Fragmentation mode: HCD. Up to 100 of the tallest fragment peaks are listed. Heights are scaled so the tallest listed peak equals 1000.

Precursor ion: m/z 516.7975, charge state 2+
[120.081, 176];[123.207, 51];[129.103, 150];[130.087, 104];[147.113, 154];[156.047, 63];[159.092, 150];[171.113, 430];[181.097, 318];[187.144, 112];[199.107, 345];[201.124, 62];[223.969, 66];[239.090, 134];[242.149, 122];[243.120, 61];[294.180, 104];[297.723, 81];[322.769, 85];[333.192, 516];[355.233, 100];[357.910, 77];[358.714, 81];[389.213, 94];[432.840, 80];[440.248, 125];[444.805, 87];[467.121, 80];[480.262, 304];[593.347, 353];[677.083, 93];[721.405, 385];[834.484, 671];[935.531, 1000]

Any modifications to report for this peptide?
No, there is none to report.

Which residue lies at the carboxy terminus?
Residue: lysine (K).

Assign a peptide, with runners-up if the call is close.
PTIQLFWK (almost certain, 99%)

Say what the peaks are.
y7: 935.531
y6: 834.484
y2: 333.192
a2: 171.113
y5: 721.405
y4: 593.347
b2: 199.107
b2-H2O: 181.097
y3: 480.262
imm(F): 120.081
y1: 147.113
y1-H2O: 129.103
imm(W): 159.092
b4: 440.248
int IQ: 242.149
b3-H2O: 294.180
y1-NH3: 130.087
int IQL: 355.233

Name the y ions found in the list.
y1, y2, y3, y4, y5, y6 and y7.